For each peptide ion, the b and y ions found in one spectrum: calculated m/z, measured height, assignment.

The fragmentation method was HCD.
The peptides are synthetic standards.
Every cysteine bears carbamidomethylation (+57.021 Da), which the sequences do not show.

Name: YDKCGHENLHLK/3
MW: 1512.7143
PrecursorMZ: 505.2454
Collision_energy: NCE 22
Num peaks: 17
147.113 235 y1
260.197 160 y2
279.098 235 b2
377.216 59 y6^2+
381.155 270 b6^2+
397.256 46 y3
445.677 195 b7^2+
474.257 72 y8^2+
502.698 93 b8^2+
554.272 315 y9^2+
559.240 69 b9^2+
618.319 999 y10^2+
624.383 152 y5
627.770 544 b10^2+
675.833 947 y11^2+
684.312 592 b11^2+
753.425 207 y6

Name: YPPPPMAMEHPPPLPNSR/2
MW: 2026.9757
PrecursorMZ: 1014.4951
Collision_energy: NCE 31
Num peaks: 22
175.119 40 y1
261.123 197 b2
358.176 59 b3
455.229 19 b4
473.247 50 y4
683.383 22 y6
780.436 134 y7
787.384 101 y14^2+
826.902 20 b15^2+
835.911 601 y15^2+
877.489 733 y8
884.437 999 y16^2+
932.964 612 y17^2+
1143.591 42 y10
1151.501 76 b10
1274.631 58 y11
1345.668 44 y12
1476.709 21 y13
1555.744 25 b14
1573.761 197 y14
1670.814 301 y15
1767.867 559 y16

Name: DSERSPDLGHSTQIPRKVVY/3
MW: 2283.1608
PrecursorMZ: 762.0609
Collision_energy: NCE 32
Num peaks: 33
182.081 198 y1
203.066 27 b2
281.150 111 y2
332.109 14 b3
394.164 25 b7^2+
479.217 32 b9^2+
488.210 106 b4
501.808 15 y8^2+
508.313 29 y4
547.747 548 b10^2+
552.332 22 y9^2+
575.242 88 b5
591.263 481 b11^2+
595.848 118 y10^2+
641.787 145 b12^2+
664.378 213 y11^2+
672.295 86 b6
705.816 390 b13^2+
749.430 252 y13^2+
761.467 854 y6
787.322 959 b7
855.470 53 y15^2+
874.551 271 y7
888.935 31 b16^2+
898.986 54 y16^2+
900.406 176 b8
952.982 133 b17^2+
957.427 999 b9
1002.609 237 y8
1052.051 45 b19^2+
1094.486 99 b10
1103.657 388 y9
1190.689 491 y10

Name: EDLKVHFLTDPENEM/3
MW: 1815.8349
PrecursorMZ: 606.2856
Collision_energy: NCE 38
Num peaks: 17
150.058 999 y1
245.077 288 b2
279.101 54 y2
358.161 86 b3
361.695 28 b6^2+
435.229 102 b7^2+
486.256 60 b4
491.771 26 b8^2+
542.295 66 b9^2+
585.324 157 b5
599.809 649 b10^2+
648.335 59 b11^2+
722.383 247 b6
869.452 173 b7
982.536 122 b8
1083.583 87 b9
1198.610 275 b10

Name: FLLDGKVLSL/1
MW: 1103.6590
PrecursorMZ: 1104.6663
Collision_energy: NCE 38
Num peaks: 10
132.102 15 y1
219.134 41 y2
261.160 999 b2
374.244 118 b3
489.271 165 b4
546.292 97 b5
559.381 20 y5
674.387 112 b6
773.456 337 b7
886.540 41 b8

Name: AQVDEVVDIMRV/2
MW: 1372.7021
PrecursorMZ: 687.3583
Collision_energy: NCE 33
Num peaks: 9
200.103 995 b2
299.171 157 b3
518.312 334 y4
633.339 366 y5
732.407 511 y6
831.476 361 y7
960.518 404 y8
1075.545 972 y9
1174.614 999 y10

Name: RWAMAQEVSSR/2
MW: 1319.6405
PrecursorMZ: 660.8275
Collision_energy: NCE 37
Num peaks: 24
175.119 804 y1
262.151 109 y2
289.151 19 y5^2+
308.655 79 b5^2+
343.188 55 b2
349.183 119 y3
372.684 41 b6^2+
414.225 85 b3
437.205 97 b7^2+
448.251 556 y4
530.256 22 b9^2+
545.265 281 b4
577.294 122 y5
616.302 352 b5
705.353 147 y6
744.361 385 b6
776.390 313 y7
873.404 999 b7
907.430 336 y8
972.472 195 b8
978.467 736 y9
1059.504 136 b9
1146.536 175 b10
1164.547 894 y10

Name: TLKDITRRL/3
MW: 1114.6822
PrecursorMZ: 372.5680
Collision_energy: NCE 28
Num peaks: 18
132.102 3 y1
215.139 29 b2
222.656 1 y3^2+
273.180 42 y4^2+
288.203 5 y2
329.722 224 y5^2+
343.234 2 b3
387.235 148 y6^2+
414.751 1 b7^2+
444.304 1 y3
451.283 999 y7^2+
458.261 17 b4
492.801 2 b8^2+
507.825 261 y8^2+
545.352 3 y4
658.436 2 y5
672.393 1 b6
773.463 2 y6

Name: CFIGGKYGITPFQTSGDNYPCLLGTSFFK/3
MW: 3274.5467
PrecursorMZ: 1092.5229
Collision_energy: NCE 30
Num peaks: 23
147.113 96 y1
294.181 165 y2
308.106 493 b2
421.190 187 b3
441.250 107 y3
478.212 54 b4
528.282 140 y4
585.305 158 y10^2+
629.329 150 y5
663.328 47 b6
686.351 497 y6
799.435 261 y7
826.392 66 b7
912.519 137 y8
996.497 173 b9
1072.550 130 y9
1097.545 250 b10
1169.602 999 y10
1332.666 50 y11
1341.666 62 b12
1446.709 106 y12
1705.789 93 y15
1806.837 55 y16

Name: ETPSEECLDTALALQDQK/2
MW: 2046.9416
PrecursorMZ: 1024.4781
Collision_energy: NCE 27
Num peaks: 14
390.198 104 y3
518.257 101 y4
631.341 173 y5
702.378 151 y6
815.462 141 y7
886.499 142 y8
909.433 999 y16^2+
959.957 110 y17^2+
987.547 117 y9
1102.574 229 y10
1215.658 148 y11
1375.689 183 y12
1504.731 145 y13
1633.774 75 y14